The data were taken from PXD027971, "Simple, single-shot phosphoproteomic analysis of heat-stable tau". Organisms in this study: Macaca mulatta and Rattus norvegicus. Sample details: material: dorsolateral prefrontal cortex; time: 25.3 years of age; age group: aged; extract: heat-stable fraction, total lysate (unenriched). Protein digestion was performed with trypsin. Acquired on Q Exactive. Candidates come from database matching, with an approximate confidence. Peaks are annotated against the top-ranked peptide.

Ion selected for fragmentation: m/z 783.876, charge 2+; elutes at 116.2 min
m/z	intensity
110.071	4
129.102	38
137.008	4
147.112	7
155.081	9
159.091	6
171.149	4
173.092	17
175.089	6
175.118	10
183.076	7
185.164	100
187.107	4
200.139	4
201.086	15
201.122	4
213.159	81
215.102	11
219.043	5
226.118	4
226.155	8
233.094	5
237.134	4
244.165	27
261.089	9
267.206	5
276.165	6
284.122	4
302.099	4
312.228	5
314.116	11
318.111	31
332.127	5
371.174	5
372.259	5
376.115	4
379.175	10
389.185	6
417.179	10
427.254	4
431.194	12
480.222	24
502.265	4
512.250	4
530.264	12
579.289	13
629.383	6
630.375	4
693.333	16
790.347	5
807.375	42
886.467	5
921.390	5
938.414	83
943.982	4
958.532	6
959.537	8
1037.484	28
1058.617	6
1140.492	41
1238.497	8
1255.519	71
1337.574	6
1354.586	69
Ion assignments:
  175.118 y1 +R
  276.165 y2 +T
  379.175 y3 +C
  480.222 y4 +T
  579.289 y5 +V
  693.333 y6 +N
  807.375 y7 +N
  938.414 y8 +M
  1037.484 y9 +V
  1140.492 y10 +C
  1255.519 y11 +D
  1354.586 y12 +V
  213.159 b2 +LV
  312.228 b3 +V
  427.254 b4 +D
  530.264 b5 +C
  790.347 y7-NH3
  921.390 y8-NH3
  1238.497 y11-NH3
  512.250 b5-H2O
  185.164 a2
  502.265 a5
  187.107 internal VD-CO
  201.122 internal VT
  215.102 internal VD
  219.043 internal DC
  318.111 internal VDC
  417.179 internal VVDC
Interpretation: LVVDCVMNNVTCTR (confidence 0.99)
Intensity explained: 71%
Bond coverage: 12 of 13
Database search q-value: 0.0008
Source protein: Fatty acid binding protein 5 (FABP5, F6YIY5)
Position in protein: 116-129
Neutral mass: 1565.737 Da
Residues the ladder does not order: L1-V2